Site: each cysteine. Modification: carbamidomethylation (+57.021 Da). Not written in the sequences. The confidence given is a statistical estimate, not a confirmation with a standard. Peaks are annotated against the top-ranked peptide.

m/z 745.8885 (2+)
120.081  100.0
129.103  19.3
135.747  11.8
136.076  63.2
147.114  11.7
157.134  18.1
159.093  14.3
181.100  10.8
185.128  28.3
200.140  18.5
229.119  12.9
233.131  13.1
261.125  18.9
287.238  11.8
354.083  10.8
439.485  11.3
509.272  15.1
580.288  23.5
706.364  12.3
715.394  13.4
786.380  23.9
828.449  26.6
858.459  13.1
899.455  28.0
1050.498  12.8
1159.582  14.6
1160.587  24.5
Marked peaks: 120.081 (immonium F), 129.103 (y1-H2O), 136.076 (immonium Y), 147.114 (y1), 157.134 (a2), 185.128 (b2), 233.131 (PY-CO internal), 261.125 (PY internal), 509.272 (y4), 580.288 (y9(2+)), 786.380 (y6), 899.455 (y7), 1159.582 (y9)
Assignment: IAFPYLYNNFTK [99%]
Mods: none
Formula: C74H103N15O18
Calculated mass: 1489.7606 Da
Precursor mass error: +1.3 ppm
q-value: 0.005
Residues whose order the peaks leave open: I1-A2, P4-Y5, Y7-N8, N9-T11

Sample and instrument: Experimental condition: organism: Turritopsis sp; material: cyst; treatment: mechanical injury. enzyme=trypsin. Fragmentation was carried out by HCD, with LTQ Orbitrap as the instrument.